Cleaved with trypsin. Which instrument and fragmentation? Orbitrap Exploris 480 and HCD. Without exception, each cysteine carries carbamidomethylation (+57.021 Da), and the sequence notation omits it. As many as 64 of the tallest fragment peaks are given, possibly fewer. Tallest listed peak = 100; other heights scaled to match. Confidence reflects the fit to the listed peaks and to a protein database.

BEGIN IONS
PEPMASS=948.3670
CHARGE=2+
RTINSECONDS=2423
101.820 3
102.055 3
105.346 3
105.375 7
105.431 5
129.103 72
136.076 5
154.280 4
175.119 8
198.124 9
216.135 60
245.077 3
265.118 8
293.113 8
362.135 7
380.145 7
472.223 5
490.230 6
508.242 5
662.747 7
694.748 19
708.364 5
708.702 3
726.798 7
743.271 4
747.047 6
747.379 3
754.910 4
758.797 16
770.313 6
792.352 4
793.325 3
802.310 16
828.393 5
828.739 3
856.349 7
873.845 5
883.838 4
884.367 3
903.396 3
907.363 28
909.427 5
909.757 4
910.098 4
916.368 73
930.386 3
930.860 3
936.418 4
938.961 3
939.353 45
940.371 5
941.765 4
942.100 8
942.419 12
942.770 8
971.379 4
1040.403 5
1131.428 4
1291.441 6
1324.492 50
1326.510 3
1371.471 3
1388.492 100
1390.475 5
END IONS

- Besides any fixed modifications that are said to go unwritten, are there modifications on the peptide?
  Yes. To be listed: oxidation on M11.

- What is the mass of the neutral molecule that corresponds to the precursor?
  The calculation (m/z − 1.00728) × 2 returns 1894.719 Da.

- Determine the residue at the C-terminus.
  Arginine, i.e. R.

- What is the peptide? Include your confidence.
  EYSKPCCDLCM(ox)CTR (0.99)

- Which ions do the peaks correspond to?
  {"1388.492": "y10", "916.368": "parent-CH4SO 2+", "1324.492": "y10-CH4SO", "939.353": "parent-H2O 2+", "694.748": "y10 2+", "758.797": "y11 2+", "802.310": "y12 2+", "175.119": "y1", "265.118": "a2", "293.113": "b2", "856.349": "y6", "362.135": "b3-H2O", "662.747": "y10-CH4SO 2+", "380.145": "b3", "726.798": "y11-CH4SO 2+", "770.313": "y12-CH4SO 2+", "490.230": "b4-H2O", "1291.441": "y9", "136.076": "imm. Y", "508.242": "b4", "883.838": "y13 2+", "971.379": "y7", "743.271": "y5", "792.352": "y6-CH4SO", "1371.471": "y10-NH3", "102.055": "a1"}

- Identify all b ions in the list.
  b2, b3 and b4.

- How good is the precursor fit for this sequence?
  Since the calculated m/z is 948.3643, the error works out to +2.9 ppm.

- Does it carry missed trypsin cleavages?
  No, none.

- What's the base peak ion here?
  Ion y10 is the peak at m/z 1388.492: the last 10 residues (PCCDLCMCTR), charge 1+.